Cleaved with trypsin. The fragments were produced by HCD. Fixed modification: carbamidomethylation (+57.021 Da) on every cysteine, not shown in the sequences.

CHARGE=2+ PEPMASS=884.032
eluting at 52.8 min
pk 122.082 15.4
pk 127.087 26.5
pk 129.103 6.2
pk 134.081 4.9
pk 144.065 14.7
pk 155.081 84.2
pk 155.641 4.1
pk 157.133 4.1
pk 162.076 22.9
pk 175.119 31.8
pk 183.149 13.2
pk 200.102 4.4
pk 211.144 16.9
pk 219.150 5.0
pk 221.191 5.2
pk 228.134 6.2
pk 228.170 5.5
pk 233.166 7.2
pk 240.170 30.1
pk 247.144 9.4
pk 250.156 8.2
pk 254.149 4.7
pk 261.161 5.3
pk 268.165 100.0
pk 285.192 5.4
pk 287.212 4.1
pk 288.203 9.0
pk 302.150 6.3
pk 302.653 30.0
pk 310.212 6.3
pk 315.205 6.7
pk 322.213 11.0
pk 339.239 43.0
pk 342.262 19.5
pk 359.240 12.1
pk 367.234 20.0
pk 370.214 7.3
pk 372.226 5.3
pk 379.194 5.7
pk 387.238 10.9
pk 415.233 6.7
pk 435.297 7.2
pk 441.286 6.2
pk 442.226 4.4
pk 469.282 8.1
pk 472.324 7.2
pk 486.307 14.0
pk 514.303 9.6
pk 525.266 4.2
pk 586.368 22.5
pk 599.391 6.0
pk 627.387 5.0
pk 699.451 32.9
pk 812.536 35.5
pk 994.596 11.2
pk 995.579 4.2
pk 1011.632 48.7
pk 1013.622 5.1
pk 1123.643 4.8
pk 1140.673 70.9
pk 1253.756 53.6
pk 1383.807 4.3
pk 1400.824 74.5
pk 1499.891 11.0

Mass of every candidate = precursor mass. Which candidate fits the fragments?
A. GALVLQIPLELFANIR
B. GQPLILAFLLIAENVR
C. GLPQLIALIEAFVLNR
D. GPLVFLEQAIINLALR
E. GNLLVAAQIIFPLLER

D.

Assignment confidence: 0.99
Annotated peaks: 268.17 = b3+ | 155.08 = b2+ | 1400.82 = y12+ | 1140.67 = y10+ | 1253.76 = y11+ | 1011.63 = y9+ | 339.24 = a4+ | 812.54 = y7+ | 699.45 = y6+ | 175.12 = y1+ | 240.17 = a3+ | 127.09 = a2+ | 586.37 = y5+ | 367.23 = b4+ | 211.14 = internal PL | 486.31 = a5+ | 183.15 = internal PL-CO | 359.24 = y3+ | 994.60 = y9-NH3+ | 1499.89 = y13+ | 514.30 = b5+ | 247.14 = internal VF | 288.20 = y2+ | 250.16 = b3-H2O+ | 472.32 = y4+ | 233.17 = internal FL-CO | 310.21 = internal PLV | 228.13 = internal IN | 599.39 = a6+ | 261.16 = internal FL | 219.15 = internal VF-CO | 627.39 = b6+ | 1123.64 = y10-NH3+ | 442.23 = internal LEQA | 200.10 = internal QA | 1383.81 = y12-NH3+